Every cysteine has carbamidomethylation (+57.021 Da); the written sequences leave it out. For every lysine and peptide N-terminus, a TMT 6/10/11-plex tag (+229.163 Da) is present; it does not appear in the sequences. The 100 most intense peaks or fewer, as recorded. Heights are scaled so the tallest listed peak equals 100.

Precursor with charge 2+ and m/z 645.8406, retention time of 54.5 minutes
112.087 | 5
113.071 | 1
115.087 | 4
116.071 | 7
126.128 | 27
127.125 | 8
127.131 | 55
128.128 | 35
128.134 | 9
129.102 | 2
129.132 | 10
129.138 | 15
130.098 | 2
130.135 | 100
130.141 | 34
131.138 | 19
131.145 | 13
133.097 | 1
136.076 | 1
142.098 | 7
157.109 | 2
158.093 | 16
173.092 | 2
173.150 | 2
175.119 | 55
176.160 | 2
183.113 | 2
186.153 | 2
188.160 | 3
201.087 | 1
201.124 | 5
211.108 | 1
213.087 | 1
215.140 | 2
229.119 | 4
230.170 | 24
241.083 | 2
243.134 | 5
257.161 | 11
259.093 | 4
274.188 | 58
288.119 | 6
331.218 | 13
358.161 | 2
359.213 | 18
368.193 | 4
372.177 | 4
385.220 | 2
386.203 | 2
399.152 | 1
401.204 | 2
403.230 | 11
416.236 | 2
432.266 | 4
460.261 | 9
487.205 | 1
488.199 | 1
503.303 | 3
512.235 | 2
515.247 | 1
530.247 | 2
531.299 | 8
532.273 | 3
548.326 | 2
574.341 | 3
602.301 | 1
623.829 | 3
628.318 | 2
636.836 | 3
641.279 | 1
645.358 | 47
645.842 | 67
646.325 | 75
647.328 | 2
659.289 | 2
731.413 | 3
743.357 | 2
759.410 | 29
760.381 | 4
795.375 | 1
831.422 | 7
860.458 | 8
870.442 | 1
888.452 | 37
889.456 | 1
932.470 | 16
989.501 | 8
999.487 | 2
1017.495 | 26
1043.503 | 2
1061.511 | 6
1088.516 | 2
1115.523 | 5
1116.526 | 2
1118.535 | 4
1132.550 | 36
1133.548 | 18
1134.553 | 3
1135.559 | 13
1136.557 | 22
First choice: ETADLEEVR
Confidence in the match: almost certain
Mods: only the fixed ones
Elemental formula: C51[13C]4H92N13[15N]O21
Calculated monoisotopic mass: 1289.6666 Da
Backbone bonds with an ion: 7 of 8
Protein's organism: Drosophila melanogaster
Residues whose order the peaks leave open: D4-L5
Explained peaks: 175.12 y_1, 274.19 y_2, 403.23 y_3, 532.27 y_4, 760.38 y_6, 831.42 y_7, 932.47 y_8, 359.21 b_1, 460.26 b_2, 531.30 b_3, 759.41 b_5, 888.45 b_6, 1017.50 b_7, 157.11 y_1-H2O, 158.09 y_1-NH3, 257.16 y_2-NH3, 385.22 y_3-H2O, 386.20 y_3-NH3, 515.25 y_4-NH3, 743.36 y_6-NH3, 628.32 b_4-H2O, 870.44 b_6-H2O, 999.49 b_7-H2O, 331.22 a_1, 432.27 a_2, 503.30 a_3, 731.41 a_5, 860.46 a_6, 989.50 a_7, 636.84 prec-H2O++, 645.84 prec++, 173.09 internal TA, 201.12 internal DL-CO, 215.14 internal LE-CO, 229.12 internal DL, 241.08 internal EE-H2O, 243.13 internal LE, 259.09 internal EE, 288.12 internal TAD, 358.16 internal DLE, 372.18 internal LEE, 401.20 internal TADL, 487.21 internal DLEE, 112.09 imm R-NH3, 230.17 tag ion, 126.13 tag reporter, 127.13 tag reporter, 127.13 tag reporter, 128.13 tag reporter, 128.13 tag reporter, 129.13 tag reporter, 129.14 tag reporter, 130.14 tag reporter, 130.14 tag reporter, 131.14 tag reporter, 131.15 tag reporter, 889.46 b_6 M+1

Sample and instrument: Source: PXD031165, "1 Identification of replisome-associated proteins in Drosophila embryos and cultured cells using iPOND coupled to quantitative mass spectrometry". Species of origin: Drosophila melanogaster. Sample conditions: extract: iPOND streptavidin pull-down of EdU-labelled nascent chromatin; multiplexed conditions: EdU pulse and thymidine chase replicates. enzyme=trypsin. Precursor fragmentation: HCD.